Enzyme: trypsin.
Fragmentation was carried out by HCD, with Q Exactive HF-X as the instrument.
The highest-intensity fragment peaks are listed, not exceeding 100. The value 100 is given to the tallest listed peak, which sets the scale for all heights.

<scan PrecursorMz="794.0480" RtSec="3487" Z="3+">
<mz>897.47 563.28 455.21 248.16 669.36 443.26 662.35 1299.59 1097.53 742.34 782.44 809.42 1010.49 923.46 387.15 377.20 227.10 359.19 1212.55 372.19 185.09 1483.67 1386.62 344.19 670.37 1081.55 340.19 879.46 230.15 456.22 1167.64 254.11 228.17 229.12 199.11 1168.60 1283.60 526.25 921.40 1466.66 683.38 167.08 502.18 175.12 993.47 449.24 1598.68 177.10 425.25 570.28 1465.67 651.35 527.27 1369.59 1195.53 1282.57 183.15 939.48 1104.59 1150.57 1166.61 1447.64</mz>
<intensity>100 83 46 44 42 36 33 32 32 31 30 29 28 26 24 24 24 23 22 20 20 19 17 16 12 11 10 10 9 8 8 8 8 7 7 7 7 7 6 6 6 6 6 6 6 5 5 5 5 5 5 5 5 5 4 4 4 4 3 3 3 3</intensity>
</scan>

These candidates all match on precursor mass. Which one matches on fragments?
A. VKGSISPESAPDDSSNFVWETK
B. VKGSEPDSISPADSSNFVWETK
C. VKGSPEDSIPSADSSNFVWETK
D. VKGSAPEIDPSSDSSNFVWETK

Answer: D (VKGSAPEIDPSSDSSNFVWETK). The b and y ions that match come to 12 for A, 12 for B, 12 for C and 20 for D.

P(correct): 99%
Assigned peaks: [(897.47, "b9"), (563.28, "y4"), (455.21, "int PEID"), (248.16, "y2"), (669.36, "b7"), (443.26, "b5"), (662.35, "y5"), (1299.59, "y11"), (1097.53, "y9"), (742.34, "y13++"), (782.44, "b8"), (809.42, "y6"), (1010.49, "y8"), (923.46, "y7"), (387.15, "int DPSS"), (377.20, "y3"), (227.10, "int PE"), (359.19, "y3-H2O"), (1212.55, "y10"), (185.09, "int PS"), (1483.67, "y13"), (1386.62, "y12"), (344.19, "int KGSA"), (1081.55, "b11"), (340.19, "int PEI"), (879.46, "b9-H2O"), (230.15, "y2-H2O"), (228.17, "b2"), (229.12, "int ID"), (199.11, "int PE-CO"), (1466.66, "y13-H2O isotope"), (167.08, "int PS-H2O"), (993.47, "y8-NH3"), (449.24, "b9++"), (425.25, "b5-H2O"), (1465.67, "y13-H2O"), (651.35, "b7-H2O"), (1369.59, "y12-NH3"), (1195.53, "y10-NH3"), (1282.57, "y11-NH3"), (1150.57, "b12-H2O")]